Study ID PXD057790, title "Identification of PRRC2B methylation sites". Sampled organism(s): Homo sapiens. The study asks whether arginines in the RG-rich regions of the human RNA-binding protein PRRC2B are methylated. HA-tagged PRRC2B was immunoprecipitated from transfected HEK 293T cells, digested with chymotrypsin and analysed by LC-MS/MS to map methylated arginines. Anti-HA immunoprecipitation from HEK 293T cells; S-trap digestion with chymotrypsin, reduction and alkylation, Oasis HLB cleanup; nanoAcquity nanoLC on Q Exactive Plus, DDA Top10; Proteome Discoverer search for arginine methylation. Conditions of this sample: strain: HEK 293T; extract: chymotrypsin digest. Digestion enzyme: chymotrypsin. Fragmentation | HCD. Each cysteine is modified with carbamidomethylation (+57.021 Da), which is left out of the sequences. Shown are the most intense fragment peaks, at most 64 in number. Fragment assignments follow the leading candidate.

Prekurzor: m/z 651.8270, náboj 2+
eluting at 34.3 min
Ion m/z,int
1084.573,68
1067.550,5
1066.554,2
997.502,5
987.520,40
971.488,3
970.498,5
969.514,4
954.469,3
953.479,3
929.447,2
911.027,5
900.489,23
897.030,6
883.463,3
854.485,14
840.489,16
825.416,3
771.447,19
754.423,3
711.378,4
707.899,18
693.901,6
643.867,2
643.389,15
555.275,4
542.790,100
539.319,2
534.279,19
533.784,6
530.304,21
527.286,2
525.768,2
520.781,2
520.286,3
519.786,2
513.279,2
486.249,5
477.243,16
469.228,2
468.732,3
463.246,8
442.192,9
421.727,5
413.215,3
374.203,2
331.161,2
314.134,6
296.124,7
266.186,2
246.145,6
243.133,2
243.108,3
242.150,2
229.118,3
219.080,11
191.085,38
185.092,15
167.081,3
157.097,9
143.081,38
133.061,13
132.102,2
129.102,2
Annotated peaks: y1 +L (132.102) | y3 +NQ (374.203) | y4 +R (530.304) | y5 +I (643.389) | y6 +Q (771.447) | y7 +E (900.489) | y8 +S (987.520) | y9 +P (1084.573) | y9^2 (542.790) | b2 +SM (219.080) | b8 (929.447) | y2-H2O (242.150) | y2-NH3 (243.133) | y4-NH3 (513.279) | y6-NH3 (754.423) | y7-NH3 (883.463) | y8-H2O (969.514) | y8-NH3 (970.498) | y9-H2O (1066.554) | y9-NH3 (1067.550) | y9-H2O^2 (533.784) | y9-NH3^2 (534.279) | a2 (191.085) | internal PS-CO (157.097) | internal PS-H2O (167.081) | internal PS (185.092) | internal NQ (243.108) | internal PSE-H2O (296.124) | internal PSE (314.134) | internal PSEQ (442.192) | internal PSEQI (555.275) | internal PSEQIR (711.378)
Ranking:
- SMPSEQIRNQL [0.99]
Formula: C53H91N17O19S
Mass error: -0.3 ppm
Matched intensity: 69%
Bonds covered: 8 of 10
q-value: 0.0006
Observed mass: 1301.639 Da